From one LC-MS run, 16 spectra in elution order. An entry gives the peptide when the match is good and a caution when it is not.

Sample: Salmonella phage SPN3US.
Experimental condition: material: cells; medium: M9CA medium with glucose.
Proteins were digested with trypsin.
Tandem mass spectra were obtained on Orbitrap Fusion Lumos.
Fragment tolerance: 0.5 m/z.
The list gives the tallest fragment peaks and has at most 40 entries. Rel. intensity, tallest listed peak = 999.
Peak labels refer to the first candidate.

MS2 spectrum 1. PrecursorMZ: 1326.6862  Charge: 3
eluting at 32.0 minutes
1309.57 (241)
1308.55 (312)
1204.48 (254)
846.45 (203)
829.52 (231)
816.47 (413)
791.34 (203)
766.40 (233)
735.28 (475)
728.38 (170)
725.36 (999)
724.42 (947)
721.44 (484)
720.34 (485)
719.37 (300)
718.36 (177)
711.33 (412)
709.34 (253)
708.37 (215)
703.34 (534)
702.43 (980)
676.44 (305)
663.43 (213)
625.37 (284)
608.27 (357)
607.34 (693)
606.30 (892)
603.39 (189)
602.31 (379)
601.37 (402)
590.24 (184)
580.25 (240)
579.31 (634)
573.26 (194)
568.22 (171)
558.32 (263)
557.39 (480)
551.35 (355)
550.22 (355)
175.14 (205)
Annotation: none
Sequence: no peptide assigned

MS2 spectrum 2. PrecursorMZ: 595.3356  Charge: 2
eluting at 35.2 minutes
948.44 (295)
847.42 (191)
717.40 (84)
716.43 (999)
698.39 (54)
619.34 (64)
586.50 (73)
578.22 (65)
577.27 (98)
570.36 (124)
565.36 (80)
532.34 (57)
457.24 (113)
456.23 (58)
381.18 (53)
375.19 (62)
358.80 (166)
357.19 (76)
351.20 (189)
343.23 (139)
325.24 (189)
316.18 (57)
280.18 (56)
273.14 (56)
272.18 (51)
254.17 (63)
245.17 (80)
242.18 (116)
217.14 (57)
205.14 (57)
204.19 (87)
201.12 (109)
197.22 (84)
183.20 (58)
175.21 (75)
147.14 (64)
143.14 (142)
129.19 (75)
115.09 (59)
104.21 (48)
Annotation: 104.21 [imm M] | 115.09 [a2] | 129.19 [y1-H2O] | 143.14 [b2] | 147.14 [y1] | 242.18 [b3] | 325.24 [b4-H2O] | 343.23 [b4] | 358.80 [y6^2] | 456.23 [b5-H2O] | 532.34 [y4] | 586.50 [precursor-H2O^2] | 619.34 [y5] | 698.39 [y6-H2O] | 716.43 [y6] | 717.40 [y6 iso1] | 847.42 [y7] | 948.44 [y8]
Sequence: AAVTMPSSK[Carbamidomethyl]LK
Confidence: 70%
Other candidates: another sequence or form (prob. 30%)

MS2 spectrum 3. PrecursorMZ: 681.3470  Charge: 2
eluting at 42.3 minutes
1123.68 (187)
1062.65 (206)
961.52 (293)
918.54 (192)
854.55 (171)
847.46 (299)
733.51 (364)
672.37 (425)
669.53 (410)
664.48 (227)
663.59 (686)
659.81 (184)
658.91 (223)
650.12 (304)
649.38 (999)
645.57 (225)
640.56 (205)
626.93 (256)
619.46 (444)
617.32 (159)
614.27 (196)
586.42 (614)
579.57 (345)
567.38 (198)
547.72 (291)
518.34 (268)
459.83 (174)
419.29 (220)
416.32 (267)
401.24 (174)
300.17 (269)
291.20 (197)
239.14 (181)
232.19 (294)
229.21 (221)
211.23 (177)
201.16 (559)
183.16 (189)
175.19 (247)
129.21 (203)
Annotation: 175.19 [y1] | 232.19 [y2] | 416.32 [y4] | 459.83 [y8^2] | 579.57 [y10-H2O^2] | 586.42 [y6] | 672.37 [precursor-H2O^2] | 733.51 [y7] | 918.54 [y8]
Sequence: ADQEK[Carbamidomethyl]M[Oxidation]GLALGR
Confidence: 75%
Other candidates: EVATNSELVQSGK (prob. 5%); another sequence or form (prob. 20%)
The evidence is split between these peptides.

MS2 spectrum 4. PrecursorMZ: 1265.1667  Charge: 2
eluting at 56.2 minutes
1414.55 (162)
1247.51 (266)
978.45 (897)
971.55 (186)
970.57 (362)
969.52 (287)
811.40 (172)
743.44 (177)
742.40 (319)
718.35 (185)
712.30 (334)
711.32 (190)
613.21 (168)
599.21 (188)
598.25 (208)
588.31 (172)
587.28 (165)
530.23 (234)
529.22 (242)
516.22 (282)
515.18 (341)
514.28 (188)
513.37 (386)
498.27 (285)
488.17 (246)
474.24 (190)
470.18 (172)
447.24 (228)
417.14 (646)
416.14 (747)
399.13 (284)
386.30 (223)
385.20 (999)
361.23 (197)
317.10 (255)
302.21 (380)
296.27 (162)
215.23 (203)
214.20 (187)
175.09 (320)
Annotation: 175.09 [y1] | 214.20 [b2] | 385.20 [y3] | 386.30 [y3 iso1] | 399.13 [b4-NH3] | 416.14 [b4] | 498.27 [b5-NH3] | 513.37 [y4] | 515.18 [b5] | 711.32 [b7-H2O] | 712.30 [b7-NH3] | 743.44 [y6] | 811.40 [b8-NH3] | 970.57 [y8] | 971.55 [y8 iso1]
Sequence: VNSDVLTVSTVNSQDQVTQ[Deamidated]KPLR
Confidence: 30%
Other candidates: VNSDVLTVSTVNSQDQ[Deamidated]VTQKPLR (prob. 20%); VN[Deamidated]SDVLTVSTVNSQDQVTQKPLR (prob. 15%); VNSDVLTVSTVNSQ[Deamidated]DQVTQKPLR (prob. 10%); another sequence or form (prob. 25%)
Same sequence; the site is what is uncertain.

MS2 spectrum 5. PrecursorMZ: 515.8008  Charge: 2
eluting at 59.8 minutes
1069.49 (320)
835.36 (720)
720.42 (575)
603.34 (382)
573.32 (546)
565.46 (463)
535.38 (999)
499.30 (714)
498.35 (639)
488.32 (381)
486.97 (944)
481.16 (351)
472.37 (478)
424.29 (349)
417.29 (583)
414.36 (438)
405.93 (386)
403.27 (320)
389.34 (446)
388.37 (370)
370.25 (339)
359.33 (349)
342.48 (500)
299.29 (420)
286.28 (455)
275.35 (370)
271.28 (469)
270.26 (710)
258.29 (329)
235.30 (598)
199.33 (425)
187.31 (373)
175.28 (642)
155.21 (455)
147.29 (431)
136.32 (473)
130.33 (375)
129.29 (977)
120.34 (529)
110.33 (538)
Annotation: 120.34 [imm F] | 129.29 [y1-H2O] | 147.29 [y1] | 155.21 [b2] | 270.26 [b3] | 275.35 [y2] | 370.25 [y3-H2O] | 388.37 [y3] | 417.29 [b4]
Sequence: [Delta:H(2)C(2)]-AGDFLLLQK
Confidence: 90%
Residues whose order the peaks leave open: A1-G2

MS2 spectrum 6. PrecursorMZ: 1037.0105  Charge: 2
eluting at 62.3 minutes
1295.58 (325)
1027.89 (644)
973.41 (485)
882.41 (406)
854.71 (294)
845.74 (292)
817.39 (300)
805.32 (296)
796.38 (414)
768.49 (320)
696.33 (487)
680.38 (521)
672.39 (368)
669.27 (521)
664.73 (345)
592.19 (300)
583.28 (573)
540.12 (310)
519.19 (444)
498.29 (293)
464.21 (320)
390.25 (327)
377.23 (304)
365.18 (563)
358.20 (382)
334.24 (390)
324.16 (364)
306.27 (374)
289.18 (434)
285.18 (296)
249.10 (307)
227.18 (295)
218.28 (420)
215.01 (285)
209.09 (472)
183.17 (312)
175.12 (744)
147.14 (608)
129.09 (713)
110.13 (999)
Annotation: 110.13 [imm H] | 129.09 [y1-H2O] | 147.14 [y1] | 175.12 [a2] | 218.28 [y2] | 365.18 [y3] | 464.21 [y4] | 540.12 [b5] | 669.27 [b6] | 680.38 [y6] | 768.49 [b7] | 805.32 [b14^2] | 817.39 [y7] | 882.41 [b8] | 1027.89 [precursor-H2O^2]
Sequence: TTGE[Methyl]HEVNFQVHSEVFAK
Confidence: 75%
Other candidates: TTGEHE[Methyl]VNFQVHSEVFAK (prob. 5%); another sequence or form (prob. 20%)
Same sequence; the site is what is uncertain.

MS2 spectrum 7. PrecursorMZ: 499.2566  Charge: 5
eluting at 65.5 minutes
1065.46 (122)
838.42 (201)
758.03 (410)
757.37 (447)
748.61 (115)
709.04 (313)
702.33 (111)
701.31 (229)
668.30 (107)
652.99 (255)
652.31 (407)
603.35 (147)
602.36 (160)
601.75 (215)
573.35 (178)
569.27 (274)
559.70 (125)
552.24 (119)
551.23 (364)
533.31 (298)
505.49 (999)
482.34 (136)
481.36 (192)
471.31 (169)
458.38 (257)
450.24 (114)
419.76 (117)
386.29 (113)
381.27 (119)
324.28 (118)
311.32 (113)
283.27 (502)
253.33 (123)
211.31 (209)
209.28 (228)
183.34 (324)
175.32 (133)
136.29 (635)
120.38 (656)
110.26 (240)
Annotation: 110.26 [imm H] | 120.38 [imm F] | 136.29 [imm Y] | 175.32 [y1] | 209.28 [b2] | 324.28 [b3] | 381.27 [b4] | 419.76 [y7^2] | 450.24 [b5-H2O] | 458.38 [y4] | 505.49 [y13^3] | 533.31 [y9^2] | 551.23 [b6-H2O] | 552.24 [b6-H2O iso1] | 559.70 [y14^3] | 569.27 [b6] | 573.35 [y5] | 601.75 [y10^2] | 652.31 [y11^2] | 668.30 [b7] | 701.31 [y6] | 702.33 [y6 iso1] | 709.04 [y12^2] | 748.61 [y13-H2O^2] | 757.37 [y13^2] | 838.42 [y7] | 1065.46 [y9]
Sequence: AHDGSTVFYPLTHNLHQDGILR picked at isotope +1
Confidence: 99%
Molecular formula: C111H167N33O33 | Residues whose order the peaks leave open: A1-H2, S5-T6, N14-L15, G19-L21

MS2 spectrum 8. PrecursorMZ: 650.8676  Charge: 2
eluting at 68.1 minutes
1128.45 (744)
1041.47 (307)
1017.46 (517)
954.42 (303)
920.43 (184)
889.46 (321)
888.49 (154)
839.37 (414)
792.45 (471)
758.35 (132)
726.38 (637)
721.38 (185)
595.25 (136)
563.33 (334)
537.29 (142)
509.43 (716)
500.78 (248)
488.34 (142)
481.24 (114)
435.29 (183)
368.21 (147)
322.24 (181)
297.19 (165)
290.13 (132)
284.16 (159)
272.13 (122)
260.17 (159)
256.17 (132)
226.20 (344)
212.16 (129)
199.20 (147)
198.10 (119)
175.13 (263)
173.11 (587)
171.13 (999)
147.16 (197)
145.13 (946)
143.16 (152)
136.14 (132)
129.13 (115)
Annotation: 129.13 [y1-H2O] | 136.14 [imm Y] | 143.16 [a2] | 147.16 [y1] | 171.13 [b2] | 256.17 [a3] | 260.17 [y2] | 284.16 [b3] | 481.24 [a5] | 509.43 [y9^2 or b5] | 537.29 [y4] | 721.38 [y6] | 792.45 [y7] | 920.43 [y8] | 1017.46 [y9] | 1041.47 [b10]
Sequence: [Delta:H(2)C(2)]-SGLPQAALNYIK
Confidence: 80%
Other candidates: another sequence or form (prob. 20%)

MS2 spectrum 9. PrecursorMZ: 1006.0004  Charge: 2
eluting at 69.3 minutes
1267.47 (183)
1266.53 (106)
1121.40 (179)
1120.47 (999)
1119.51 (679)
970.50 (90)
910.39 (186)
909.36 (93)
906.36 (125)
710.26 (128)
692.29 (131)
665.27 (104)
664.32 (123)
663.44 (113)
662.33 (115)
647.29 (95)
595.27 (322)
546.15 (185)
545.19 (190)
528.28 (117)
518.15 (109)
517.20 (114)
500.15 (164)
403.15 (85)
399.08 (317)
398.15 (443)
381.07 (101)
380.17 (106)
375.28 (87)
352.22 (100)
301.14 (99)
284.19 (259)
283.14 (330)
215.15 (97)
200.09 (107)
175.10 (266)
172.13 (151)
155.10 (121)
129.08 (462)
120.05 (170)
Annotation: 120.05 [imm F] | 172.13 [a2] | 175.10 [y1] | 200.09 [b2] | 595.27 [y4] | 692.29 [y5-H2O] | 710.26 [y5] | 906.36 [y15^2] | 910.39 [y7] | 970.50 [y16^2 or b9-H2O] | 1120.47 [y9] | 1121.40 [y9 iso1] | 1267.47 [y10]
Sequence: AKPGQDFFPLTVN[Deamidated]YQER
Confidence: 85%
Other candidates: AKPGQ[Deamidated]DFFPLTVNYQER (prob. 5%)
Same sequence; the site is what is uncertain.
Molecular formula: C92H135N23O28 | Residues whose order the peaks leave open: A1-K2, P3-F7, P9-L10, T11-V12, Y14-E16

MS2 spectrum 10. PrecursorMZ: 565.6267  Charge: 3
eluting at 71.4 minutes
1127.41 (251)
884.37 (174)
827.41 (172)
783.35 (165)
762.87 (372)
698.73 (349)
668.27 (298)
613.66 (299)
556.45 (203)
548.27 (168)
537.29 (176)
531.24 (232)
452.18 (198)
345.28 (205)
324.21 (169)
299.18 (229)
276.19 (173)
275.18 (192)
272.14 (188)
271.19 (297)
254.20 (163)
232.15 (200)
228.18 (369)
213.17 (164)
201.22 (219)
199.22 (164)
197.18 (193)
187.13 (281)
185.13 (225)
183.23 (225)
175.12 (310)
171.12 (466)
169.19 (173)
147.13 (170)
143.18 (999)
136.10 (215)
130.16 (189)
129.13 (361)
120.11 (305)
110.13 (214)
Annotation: 110.13 [imm H] | 143.18 [a2] | 171.12 [b2] | 175.12 [y1] | 228.18 [b3] | 232.15 [y2] | 271.19 [a4] | 299.18 [b4] | 345.28 [y3] | 531.24 [y4] | 613.66 [y10^2] | 668.27 [y5] | 698.73 [y12^2] | 762.87 [y14^2] | 783.35 [y6] | 884.37 [y7] | 1127.41 [y9]
Sequence: GLGAGLVN[Deamidated]QTDHWIGR
Confidence: 60%
Other candidates: GLGAGLVNQ[Deamidated]TDHWIGR (prob. 35%)
Same sequence; the site is what is uncertain.

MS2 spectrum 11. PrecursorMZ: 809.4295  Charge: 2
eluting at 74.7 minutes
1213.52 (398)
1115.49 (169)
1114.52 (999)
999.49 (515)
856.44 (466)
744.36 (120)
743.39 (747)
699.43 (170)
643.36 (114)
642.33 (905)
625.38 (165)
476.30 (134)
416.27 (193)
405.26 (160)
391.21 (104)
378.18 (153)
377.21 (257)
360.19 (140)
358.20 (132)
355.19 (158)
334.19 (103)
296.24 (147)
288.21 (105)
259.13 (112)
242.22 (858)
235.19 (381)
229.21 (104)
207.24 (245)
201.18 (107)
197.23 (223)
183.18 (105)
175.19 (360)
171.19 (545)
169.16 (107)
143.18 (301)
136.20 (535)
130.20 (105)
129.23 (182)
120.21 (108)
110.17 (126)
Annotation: 136.20 [imm Y] | 143.18 [a2] | 171.19 [b2] | 175.19 [y1] | 242.22 [b3] | 288.21 [y2] | 377.21 [a4] | 405.26 [b4] | 416.27 [y3] | 476.30 [a5] | 625.38 [y5-NH3] | 642.33 [y5] | 643.36 [y5 iso1] | 743.39 [y6] | 856.44 [y7] | 999.49 [y8] | 1114.52 [y9] | 1115.49 [y9 iso1] | 1213.52 [y10]
Sequence: GLAYVDE[Methyl]LTPEQIR
Confidence: 90%
Molecular formula: C72H116N18O24 | Residues whose order the peaks leave open: G1-L2, P10-E11

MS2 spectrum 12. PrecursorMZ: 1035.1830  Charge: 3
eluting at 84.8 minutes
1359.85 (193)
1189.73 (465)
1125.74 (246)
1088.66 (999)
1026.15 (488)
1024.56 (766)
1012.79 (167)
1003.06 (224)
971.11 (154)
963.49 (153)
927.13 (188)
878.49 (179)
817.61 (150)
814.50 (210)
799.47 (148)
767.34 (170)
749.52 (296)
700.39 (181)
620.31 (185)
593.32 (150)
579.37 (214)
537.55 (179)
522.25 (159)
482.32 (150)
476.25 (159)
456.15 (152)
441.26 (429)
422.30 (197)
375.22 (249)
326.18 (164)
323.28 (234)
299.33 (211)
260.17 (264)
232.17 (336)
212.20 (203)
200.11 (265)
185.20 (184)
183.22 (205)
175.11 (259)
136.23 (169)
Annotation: 323.28 [b3] | 422.30 [y3 or b4] | 700.39 [y12^2] | 749.52 [b8-NH3] | 799.47 [y14^2] | 971.11 [y17^2] | 1026.15 [y9] | 1125.74 [y20^2]
Sequence: GHQVVASSSLVPNNDPTLLFTNAGM[Oxidation]NQFK picked at isotope +1
Confidence: 15%
Other candidates: GHQ[Deamidated]VVASSSLVPNNDPTLLFTNAGM[Oxidation]NQFK (prob. 10%); another sequence or form (prob. 75%)
Deamidation and a 13C precursor both add about 1 Da.

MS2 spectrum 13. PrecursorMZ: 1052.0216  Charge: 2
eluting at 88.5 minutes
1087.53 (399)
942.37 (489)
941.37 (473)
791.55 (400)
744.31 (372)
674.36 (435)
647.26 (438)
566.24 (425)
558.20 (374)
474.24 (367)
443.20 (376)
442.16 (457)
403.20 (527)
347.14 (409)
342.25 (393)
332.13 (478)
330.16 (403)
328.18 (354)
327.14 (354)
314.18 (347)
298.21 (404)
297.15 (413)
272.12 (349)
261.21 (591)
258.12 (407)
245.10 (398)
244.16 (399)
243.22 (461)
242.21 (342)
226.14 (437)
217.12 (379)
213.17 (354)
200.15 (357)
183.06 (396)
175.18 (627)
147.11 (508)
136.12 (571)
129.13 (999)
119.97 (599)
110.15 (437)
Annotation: 136.12 [imm Y] | 147.11 [y1] | 226.14 [b2] | 261.21 [y2] | 314.18 [y3-H2O] | 327.14 [a3] | 332.13 [y3] | 403.20 [y4] | 647.26 [y6] | 1087.53 [y10]
Sequence: KD[Dehydrated]EDGNYLVDVILDEAANK
Confidence: 15%
Other candidates: KDED[Dehydrated]GNYLVDVILDEAANK (prob. 15%); another sequence or form (prob. 70%)
Same sequence; the site is what is uncertain.

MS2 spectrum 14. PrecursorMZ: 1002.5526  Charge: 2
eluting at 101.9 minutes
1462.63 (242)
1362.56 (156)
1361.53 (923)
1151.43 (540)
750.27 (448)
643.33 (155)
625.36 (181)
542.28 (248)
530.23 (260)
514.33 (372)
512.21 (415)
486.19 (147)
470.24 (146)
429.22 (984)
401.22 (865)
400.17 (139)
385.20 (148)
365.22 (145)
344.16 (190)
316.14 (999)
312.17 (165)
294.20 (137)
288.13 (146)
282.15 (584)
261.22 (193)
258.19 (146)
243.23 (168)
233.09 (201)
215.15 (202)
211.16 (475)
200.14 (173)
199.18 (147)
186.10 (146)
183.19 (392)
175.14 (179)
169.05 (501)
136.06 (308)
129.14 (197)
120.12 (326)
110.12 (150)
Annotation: 120.12 [imm F] | 175.14 [y1] | 183.19 [a2] | 211.16 [b2] | 282.15 [b3] | 385.20 [y3-NH3] | 401.22 [a4] | 429.22 [b4] | 514.33 [a5] | 542.28 [b5] | 625.36 [b6-H2O] | 643.33 [b6] | 750.27 [y5-NH3] | 1151.43 [y9] | 1361.53 [y11] | 1362.56 [y11 iso1] | 1462.63 [y12]
Sequence: LPAFITPLPSSLW[Dioxidation]FVQR
Confidence: 35%
Other candidates: another sequence or form (prob. 65%)

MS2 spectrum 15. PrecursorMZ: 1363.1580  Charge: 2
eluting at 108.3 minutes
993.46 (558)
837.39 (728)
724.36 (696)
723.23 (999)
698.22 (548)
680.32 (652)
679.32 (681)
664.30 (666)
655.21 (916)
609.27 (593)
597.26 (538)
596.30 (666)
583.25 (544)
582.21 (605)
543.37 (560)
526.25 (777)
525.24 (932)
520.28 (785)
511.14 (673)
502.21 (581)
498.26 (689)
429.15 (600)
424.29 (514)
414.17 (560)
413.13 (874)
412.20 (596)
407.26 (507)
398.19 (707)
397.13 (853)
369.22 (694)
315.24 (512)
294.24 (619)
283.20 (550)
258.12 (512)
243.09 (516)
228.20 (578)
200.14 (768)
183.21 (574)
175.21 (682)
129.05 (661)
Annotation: 129.05 [y1-H2O] | 200.14 [a2] | 228.20 [b2] | 294.24 [y2] | 315.24 [b3] | 407.26 [y3] | 412.20 [b4-H2O] | 413.13 [b4-NH3] | 502.21 [y4-H2O] | 520.28 [y4] | 525.24 [b5-H2O] | 543.37 [b5] | 655.21 [b6-NH3] | 664.30 [y6] | 993.46 [y10]
Sequence: QVSDLEYALC[Carbamidomethyl]NSFGFGGTNGSLIFK picked at isotope +1
Confidence: 90%
Molecular formula: C122H182N30O39S | Residues whose order the peaks leave open: Q1-V2, D4-L5, E6-F15, G16-N19, G20-S21, F24-K25

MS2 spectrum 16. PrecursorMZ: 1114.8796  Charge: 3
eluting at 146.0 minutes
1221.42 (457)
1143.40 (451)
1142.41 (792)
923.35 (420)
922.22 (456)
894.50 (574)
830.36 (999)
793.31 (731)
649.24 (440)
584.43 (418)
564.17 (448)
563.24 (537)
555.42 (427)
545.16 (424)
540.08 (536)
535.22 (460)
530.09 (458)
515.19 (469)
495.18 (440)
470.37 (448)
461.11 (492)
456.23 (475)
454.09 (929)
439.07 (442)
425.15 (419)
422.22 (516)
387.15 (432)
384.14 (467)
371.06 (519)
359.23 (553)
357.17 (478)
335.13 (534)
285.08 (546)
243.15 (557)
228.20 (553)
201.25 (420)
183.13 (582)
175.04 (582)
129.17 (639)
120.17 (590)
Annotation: 120.17 [imm F] | 228.20 [y2-H2O] | 359.23 [y3] | 563.24 [b6] | 830.36 [y8] | 1142.41 [b11] | 1143.40 [b11 iso1]
Sequence: EGFSAADAVFFDDNADNIEGANQLGITSILVK picked at isotope +1
Confidence: 25%
Other candidates: another sequence or form (prob. 75%)